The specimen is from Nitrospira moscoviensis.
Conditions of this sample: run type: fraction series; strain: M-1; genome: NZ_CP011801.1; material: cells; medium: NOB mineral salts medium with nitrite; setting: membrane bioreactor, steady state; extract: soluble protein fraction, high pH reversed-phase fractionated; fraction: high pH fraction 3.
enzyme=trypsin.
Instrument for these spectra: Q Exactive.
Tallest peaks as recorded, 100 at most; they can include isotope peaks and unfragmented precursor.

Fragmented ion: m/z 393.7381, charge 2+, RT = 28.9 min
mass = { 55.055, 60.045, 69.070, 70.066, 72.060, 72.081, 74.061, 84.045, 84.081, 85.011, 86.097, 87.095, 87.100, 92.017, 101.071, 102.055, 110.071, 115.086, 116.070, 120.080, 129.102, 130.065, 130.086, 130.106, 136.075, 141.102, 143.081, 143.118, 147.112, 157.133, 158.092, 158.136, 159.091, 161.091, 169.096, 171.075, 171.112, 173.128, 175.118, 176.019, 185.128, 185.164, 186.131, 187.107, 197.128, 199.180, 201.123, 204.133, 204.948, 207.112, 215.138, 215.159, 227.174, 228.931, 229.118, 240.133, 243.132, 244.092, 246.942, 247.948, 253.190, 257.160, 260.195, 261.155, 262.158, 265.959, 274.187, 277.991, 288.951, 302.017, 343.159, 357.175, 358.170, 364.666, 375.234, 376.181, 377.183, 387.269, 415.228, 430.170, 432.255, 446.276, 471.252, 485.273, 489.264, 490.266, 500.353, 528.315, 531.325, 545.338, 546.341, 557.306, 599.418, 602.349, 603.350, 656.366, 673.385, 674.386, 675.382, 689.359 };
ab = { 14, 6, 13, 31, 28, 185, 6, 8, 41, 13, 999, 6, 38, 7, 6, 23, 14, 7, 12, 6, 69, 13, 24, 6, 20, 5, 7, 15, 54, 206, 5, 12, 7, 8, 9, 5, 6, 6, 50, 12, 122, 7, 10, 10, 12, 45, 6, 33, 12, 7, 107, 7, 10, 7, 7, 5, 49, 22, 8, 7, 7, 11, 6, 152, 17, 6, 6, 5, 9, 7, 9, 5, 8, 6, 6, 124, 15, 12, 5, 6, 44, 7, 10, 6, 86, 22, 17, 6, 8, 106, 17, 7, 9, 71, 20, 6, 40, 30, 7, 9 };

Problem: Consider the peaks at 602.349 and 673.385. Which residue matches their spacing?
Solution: A gap of 71.036 fits alanine (A), residue mass 71.037.

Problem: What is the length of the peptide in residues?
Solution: 8 residues long.

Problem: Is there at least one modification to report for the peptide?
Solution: No reportable modification.

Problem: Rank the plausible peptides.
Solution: LAIIDGGK
Posterior probability: 99%
Not ruled out: -

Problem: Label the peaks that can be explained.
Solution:
  84.081 immonium K-NH3
  86.097 immonium L/I
  87.100 immonium L/I iso1
  129.102 y1-H2O
  130.086 y1-NH3
  130.106 y1-H2O iso1
  147.112 y1
  157.133 a2
  158.136 a2 iso1
  185.128 b2
  186.131 b2 iso1
  187.107 y2-NH3
  199.180 internal-II-CO
  201.123 internal-ID-CO
  204.133 y2
  227.174 internal-II
  229.118 internal-ID
  261.155 y3
  262.158 y3 iso1
  343.159 internal-IDGG
  358.170 y4-H2O
  376.181 y4
  377.183 y4 iso1
  471.252 y5-H2O
  489.264 y5
  490.266 y5 iso1
  602.349 y6
  603.350 y6 iso1
  673.385 y7
  674.386 y7 iso1

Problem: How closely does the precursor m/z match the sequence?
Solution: The calculated m/z comes out at 393.7396, for an error of -3.9 ppm.